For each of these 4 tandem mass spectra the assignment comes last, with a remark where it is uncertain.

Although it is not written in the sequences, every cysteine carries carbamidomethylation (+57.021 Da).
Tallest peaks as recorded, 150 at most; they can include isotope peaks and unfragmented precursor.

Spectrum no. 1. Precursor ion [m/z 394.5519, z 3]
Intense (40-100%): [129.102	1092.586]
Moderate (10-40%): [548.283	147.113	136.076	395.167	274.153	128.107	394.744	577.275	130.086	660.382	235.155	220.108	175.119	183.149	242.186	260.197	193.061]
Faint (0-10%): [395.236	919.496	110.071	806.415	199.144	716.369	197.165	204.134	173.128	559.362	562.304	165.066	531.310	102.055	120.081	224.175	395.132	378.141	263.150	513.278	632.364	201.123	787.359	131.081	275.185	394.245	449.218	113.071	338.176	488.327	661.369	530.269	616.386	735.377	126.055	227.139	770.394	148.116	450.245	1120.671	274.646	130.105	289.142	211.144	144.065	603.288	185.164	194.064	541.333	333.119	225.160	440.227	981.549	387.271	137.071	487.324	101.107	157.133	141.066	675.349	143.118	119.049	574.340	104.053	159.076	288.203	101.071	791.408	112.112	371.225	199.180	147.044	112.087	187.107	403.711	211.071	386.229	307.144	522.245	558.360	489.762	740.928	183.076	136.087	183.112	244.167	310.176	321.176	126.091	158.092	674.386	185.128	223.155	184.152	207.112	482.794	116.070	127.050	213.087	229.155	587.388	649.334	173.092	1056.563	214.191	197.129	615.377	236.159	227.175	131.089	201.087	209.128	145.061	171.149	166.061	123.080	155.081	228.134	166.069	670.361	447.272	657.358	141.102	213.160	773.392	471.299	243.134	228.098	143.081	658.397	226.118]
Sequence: [Delta:H(2)C(2)]-VHIAYRPDGK - 75%
Identified fragments: Imm-K = 101.107; Imm-H = 110.071; Imm-R-NH3 = 112.087; b1 = 126.091; y1-H2O = 129.102; y1-NH3 = 130.086; y1-H2O M+1 = 130.105; y1-NH3 M+1 = 131.089; Imm-Y = 136.076; y1 = 147.113; y1 M+1 = 148.116; y2-NH3 = 187.107; y2 = 204.134; a2 = 235.155; a2 M+1 = 236.159; b2 = 263.150; y7++ = 403.711; b4 = 447.272; b8++ = 489.762; y6 = 735.377; y7 = 806.415; y8 = 919.496; y9 = 1056.563

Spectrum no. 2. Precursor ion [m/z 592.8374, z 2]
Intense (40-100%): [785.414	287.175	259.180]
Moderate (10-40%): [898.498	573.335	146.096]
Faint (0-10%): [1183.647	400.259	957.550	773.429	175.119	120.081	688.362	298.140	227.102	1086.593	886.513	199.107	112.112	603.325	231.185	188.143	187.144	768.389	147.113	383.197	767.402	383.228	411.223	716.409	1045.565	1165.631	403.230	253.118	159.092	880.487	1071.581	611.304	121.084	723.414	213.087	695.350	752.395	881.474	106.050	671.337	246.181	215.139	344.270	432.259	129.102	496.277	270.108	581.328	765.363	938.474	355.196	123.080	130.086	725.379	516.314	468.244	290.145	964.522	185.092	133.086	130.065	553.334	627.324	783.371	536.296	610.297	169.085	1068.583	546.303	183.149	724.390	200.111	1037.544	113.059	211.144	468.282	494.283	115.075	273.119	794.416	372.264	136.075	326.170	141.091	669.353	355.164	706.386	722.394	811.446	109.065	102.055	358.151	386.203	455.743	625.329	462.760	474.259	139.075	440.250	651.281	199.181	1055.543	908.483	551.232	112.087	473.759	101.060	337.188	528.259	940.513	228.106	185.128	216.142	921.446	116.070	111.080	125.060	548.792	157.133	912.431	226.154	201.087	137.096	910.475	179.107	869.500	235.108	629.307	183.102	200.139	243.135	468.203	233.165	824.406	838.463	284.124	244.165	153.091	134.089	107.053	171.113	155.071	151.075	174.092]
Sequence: [Delta:H(2)C(2)]-IFLPDGLLDR - 85%
Matched intensity: 78%
Cleavages seen: 9 of 9
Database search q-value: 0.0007
Identified fragments: Imm-R-NH3 = 112.087; a1 = 112.112; Imm-F = 120.081; Imm-F M+1 = 121.084; int(GL) = 171.113; y1 = 175.119; int(LP-CO) = 183.149; int(PD-CO) = 185.092; int(LP) = 211.144; int(PD) = 213.087; a2 = 259.180; int(PDG) = 270.108; y2-NH3 = 273.119; b2 = 287.175; y2 = 290.145; int(LPD) = 326.170; a3 = 372.264; y3-NH3 = 386.203; b3 = 400.259; y3 = 403.230; int(PDGLL) = 496.277; y4 = 516.314; y5 = 573.335; int(PDGLLD) = 611.304; y6-NH3 = 671.337; y6 = 688.362; y7-H2O = 767.402; y7-NH3 = 768.389; y7 = 785.414; y8-H2O = 880.487; y8-NH3 = 881.474; y8 = 898.498; y9 = 1045.565

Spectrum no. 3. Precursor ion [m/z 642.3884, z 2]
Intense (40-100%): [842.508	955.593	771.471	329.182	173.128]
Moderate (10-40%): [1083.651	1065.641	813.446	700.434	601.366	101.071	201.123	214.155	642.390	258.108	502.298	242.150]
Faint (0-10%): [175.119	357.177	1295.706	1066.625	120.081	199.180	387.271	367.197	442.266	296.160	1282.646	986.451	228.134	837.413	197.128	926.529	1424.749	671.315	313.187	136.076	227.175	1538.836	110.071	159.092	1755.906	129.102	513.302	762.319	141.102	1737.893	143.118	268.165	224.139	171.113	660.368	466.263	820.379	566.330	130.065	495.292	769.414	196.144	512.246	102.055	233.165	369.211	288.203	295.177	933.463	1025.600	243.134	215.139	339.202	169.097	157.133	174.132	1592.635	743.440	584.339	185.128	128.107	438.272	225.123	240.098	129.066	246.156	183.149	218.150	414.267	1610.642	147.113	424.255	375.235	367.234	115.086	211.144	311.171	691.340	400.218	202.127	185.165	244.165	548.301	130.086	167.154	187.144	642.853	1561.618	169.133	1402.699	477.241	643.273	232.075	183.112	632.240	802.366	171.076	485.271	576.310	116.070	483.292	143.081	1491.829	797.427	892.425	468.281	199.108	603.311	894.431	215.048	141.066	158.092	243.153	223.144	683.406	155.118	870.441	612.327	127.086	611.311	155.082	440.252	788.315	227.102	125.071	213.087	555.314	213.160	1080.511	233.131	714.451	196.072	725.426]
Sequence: TVQAIALVLAQ[Deamidated]R - 90%
Matched intensity: 42%
Cleavages seen: 6 of 11
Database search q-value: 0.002
Identified fragments: Imm-Q = 101.071; y1-NH3 = 158.092; a2 = 173.128; a2 M+1 = 174.132; y1 = 175.119; b2-H2O = 183.112; b2 = 201.123; b2 M+1 = 202.127; b3-H2O = 311.171; int(QAI) = 313.187; b3 = 329.182; b4 = 400.218; b5-H2O = 495.292; b5 = 513.302; b6-H2O = 566.330; b6 = 584.339; p++ = 642.390; y6-NH3 = 683.406; y6 = 700.434; y7 = 771.471; y9 = 955.593; y10-NH3 = 1066.625; y10 = 1083.651

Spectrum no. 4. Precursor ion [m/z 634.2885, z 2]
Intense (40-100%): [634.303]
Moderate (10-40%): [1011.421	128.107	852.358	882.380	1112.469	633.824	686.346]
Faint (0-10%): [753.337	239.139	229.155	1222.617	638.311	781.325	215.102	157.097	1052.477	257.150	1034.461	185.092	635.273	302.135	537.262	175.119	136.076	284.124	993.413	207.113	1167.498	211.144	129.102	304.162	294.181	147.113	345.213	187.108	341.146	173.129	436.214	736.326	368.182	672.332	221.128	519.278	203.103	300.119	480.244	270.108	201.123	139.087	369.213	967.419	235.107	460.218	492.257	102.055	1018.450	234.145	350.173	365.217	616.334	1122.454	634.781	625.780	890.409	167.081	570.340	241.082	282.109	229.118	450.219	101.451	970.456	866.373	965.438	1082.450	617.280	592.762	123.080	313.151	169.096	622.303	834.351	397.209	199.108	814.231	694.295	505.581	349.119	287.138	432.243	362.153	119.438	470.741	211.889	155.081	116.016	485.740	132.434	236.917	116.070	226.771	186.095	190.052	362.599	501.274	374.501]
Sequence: VDSIASDETDSK isolated at M+1 - 99%
Matched intensity: 15%
Cleavages seen: 9 of 11
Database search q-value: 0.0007
Identified fragments: Imm-E = 102.055; y1-H2O = 129.102; y1 = 147.113; a2 = 187.108; b2 = 215.102; y2 = 234.145; b3-H2O = 284.124; b3 = 302.135; b4-H2O = 397.209; y4 = 450.219; y6 = 694.295; y7 = 781.325; y8-H2O = 834.351; y8 = 852.358; y9 = 965.438; y10-H2O = 1034.461; y10 = 1052.477; y11 = 1167.498

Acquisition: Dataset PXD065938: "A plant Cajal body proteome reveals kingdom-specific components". organism=Nicotiana benthamiana. The peptides result from digestion with trypsin. Fragments with a clear isotope pattern were recalculated as singly charged ions.